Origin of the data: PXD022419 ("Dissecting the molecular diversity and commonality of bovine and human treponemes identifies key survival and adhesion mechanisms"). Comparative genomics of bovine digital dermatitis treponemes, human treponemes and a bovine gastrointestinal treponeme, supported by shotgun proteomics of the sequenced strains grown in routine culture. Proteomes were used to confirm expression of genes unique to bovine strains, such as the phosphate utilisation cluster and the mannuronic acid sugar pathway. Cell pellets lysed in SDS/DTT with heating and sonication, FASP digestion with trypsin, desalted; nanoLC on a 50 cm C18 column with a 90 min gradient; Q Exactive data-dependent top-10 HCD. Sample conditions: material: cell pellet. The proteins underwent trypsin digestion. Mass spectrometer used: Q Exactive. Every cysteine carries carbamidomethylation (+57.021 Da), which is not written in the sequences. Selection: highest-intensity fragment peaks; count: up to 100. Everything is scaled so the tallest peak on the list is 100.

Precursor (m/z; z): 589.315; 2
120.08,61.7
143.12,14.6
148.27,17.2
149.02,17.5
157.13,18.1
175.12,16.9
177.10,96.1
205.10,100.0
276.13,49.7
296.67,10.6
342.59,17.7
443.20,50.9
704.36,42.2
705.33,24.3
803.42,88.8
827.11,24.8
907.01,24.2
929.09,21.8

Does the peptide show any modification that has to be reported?
None.

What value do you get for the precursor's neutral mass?
Taking the proton mass 1.00728 off the m/z and then multiplying by 2 gives 1176.615 Da.

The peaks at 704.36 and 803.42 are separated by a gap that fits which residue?
The separation is 99.06, consistent with valine (V) at residue mass 99.07.

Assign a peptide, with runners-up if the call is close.
GFAVVAEELSR, probability 99%

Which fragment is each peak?
205.10 b2 | 177.10 a2 | 803.42 y7 | 120.08 imm(F) | 276.13 b3 | 704.36 y6 | 175.12 y1

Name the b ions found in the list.
b2 and b3.